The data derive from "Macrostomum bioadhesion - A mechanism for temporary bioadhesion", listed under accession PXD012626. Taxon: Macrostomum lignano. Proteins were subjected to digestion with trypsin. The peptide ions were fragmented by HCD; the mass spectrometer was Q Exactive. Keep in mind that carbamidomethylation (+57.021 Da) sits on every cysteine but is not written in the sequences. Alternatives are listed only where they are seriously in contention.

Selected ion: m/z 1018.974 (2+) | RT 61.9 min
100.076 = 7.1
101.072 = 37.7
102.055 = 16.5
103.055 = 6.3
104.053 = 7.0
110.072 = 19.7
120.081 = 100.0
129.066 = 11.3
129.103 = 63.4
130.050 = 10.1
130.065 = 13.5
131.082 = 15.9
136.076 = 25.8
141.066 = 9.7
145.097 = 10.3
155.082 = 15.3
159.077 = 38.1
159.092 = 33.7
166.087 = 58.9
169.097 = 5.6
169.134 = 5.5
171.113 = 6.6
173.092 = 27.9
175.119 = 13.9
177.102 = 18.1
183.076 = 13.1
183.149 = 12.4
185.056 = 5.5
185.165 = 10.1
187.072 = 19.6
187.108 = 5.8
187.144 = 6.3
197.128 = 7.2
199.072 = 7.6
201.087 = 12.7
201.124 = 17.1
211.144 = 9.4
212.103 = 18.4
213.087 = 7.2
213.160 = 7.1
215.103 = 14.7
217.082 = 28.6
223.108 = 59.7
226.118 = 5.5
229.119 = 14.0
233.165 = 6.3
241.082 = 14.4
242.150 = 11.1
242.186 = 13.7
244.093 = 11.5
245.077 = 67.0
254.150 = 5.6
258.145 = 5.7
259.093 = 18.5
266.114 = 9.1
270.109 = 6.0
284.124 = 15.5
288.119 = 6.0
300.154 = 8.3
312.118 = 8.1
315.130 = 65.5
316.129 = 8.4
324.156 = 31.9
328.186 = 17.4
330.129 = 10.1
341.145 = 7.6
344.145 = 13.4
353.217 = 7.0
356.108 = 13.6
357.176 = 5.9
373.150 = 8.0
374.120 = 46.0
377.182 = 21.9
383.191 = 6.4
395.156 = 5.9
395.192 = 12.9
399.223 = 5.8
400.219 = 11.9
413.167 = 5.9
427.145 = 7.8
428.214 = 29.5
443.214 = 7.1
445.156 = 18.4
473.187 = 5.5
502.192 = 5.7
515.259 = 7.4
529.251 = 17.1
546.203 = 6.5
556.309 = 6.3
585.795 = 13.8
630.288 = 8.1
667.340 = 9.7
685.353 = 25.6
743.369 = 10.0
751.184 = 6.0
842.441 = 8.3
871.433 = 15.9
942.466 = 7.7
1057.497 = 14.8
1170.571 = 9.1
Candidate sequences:
1) ADQLKEWADLVDEEATGF (prob. 99%)
PTMs: none
Molecular formula: C90H133N21O33
Matched intensity: 52%
Bond coverage: 13 of 17
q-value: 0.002
Order taken from the database: A1-D2, V11-E14
Interpreted peaks: 166.087 [y1], 223.108 [y2], 324.156 [y3], 395.192 [y4], 187.072 [b2], 315.130 [b3], 428.214 [b4], 556.309 [b5], 685.353 [b6], 871.433 [b7], 942.466 [b8], 1057.497 [b9], 529.251 [b9(2+)], 1170.571 [b10], 585.795 [b10(2+)], 377.182 [y4-H2O], 667.340 [b6-H2O], 159.077 [a2], 400.219 [a4], 300.154 [internal ADL], 312.118 [internal EEA-H2O], 328.186 [internal DLV], 330.129 [internal EEA], 344.145 [internal VDE], 356.108 [internal DEE-H2O], 357.176 [internal DQL], 373.150 [internal WAD], 374.120 [internal DEE], 399.223 [internal ADLV], 443.214 [internal DLVD], 445.156 [internal DEEA], 473.187 [internal VDEE], 502.192 [internal EWAD], 515.259 [internal KEWA], 101.072 [imm(Q)], 102.055 [imm(E)], 120.081 [imm(F)], 159.092 [imm(W)]